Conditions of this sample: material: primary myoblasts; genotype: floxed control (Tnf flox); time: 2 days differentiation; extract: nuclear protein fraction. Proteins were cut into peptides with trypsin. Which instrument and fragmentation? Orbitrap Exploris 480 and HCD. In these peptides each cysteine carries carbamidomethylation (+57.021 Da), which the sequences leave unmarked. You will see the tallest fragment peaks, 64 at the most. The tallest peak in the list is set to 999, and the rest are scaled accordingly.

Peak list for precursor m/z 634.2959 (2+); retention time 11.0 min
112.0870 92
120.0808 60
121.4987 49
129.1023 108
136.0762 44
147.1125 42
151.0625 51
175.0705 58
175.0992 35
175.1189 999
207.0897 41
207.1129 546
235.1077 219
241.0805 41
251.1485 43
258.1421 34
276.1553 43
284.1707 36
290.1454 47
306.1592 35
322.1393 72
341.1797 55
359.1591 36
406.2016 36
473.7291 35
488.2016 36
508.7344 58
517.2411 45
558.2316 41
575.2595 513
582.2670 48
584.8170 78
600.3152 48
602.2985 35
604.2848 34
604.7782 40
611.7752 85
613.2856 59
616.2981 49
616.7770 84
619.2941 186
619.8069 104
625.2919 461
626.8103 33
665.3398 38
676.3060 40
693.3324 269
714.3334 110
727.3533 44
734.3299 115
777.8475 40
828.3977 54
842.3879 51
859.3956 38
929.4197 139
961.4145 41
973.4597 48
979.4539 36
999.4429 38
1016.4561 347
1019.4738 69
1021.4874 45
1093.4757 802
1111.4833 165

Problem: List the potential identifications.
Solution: SFSSQRPGMDR
Certainty: confident, 99%

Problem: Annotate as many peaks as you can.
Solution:
mz,ion
112.0870,imm(R-NH3)
120.0808,imm(F)
175.0705,int SS
175.1189,y1
207.1129,a2
235.1077,b2
290.1454,y2
322.1393,b3
473.7291,y8++
508.7344,y9-NH3++
517.2411,y9++
558.2316,y5-NH3
575.2595,y5
582.2670,y10-NH3++
625.2919,precursor-H2O++
665.3398,a6
676.3060,b6-NH3
693.3324,b6
714.3334,y6-NH3
842.3879,y7-NH3
929.4197,y8-NH3
961.4145,b9-NH3
1016.4561,y9-NH3
1093.4757,b10

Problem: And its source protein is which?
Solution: Protein PRRC2A (Prrc2a, Q7TSC1), residues 1380 to 1390.

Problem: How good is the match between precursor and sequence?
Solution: theoretical_mz=634.2960; error=-0.2 ppm.

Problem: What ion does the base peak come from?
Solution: The peak at m/z 175.1189 belongs to y1, i.e. the last residue (R), charge 1+.